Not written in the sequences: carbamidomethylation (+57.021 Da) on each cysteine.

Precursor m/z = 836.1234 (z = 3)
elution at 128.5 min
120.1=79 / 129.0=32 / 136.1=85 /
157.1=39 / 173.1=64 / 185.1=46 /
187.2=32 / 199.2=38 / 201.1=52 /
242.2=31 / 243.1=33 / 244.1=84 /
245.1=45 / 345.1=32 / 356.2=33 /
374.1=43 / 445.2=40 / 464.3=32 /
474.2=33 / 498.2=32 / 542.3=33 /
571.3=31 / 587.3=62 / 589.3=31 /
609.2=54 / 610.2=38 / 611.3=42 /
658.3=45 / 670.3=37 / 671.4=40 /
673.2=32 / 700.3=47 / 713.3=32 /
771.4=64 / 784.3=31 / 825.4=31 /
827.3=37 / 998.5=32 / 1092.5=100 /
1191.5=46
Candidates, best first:
1) SITGPAAFIETNIVGTYALLEVAR [90%]
PTMs: none
Monoisotopic mass: 2505.3479 Da
Order not shown by the fragments: S1-I2, T3-I9, E10-I13, G15-Y17, V22-R24
Assignments: y3 at 345.1, y4 at 474.2, y5 at 587.3, y6 at 700.3, y7 at 771.4, y10 at 1092.5, y11 at 1191.5, y15^2 at 825.4, b2 at 201.1, b13^2 at 658.3, y1-H2O at 157.1, a2 or y3^2 at 173.1, immonium F at 120.1, immonium Y at 136.1

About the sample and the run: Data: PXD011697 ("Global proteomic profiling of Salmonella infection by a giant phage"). Sample species: Salmonella phage SPN3US. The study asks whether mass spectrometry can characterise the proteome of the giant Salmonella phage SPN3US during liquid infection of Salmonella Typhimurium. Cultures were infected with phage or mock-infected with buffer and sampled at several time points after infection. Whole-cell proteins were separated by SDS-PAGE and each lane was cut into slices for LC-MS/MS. Experimental condition: material: cells; medium: M9CA medium with glucose. Cleaved with trypsin. Run on Orbitrap Fusion Lumos. MS2 resolution: low (0.5 m/z tolerance).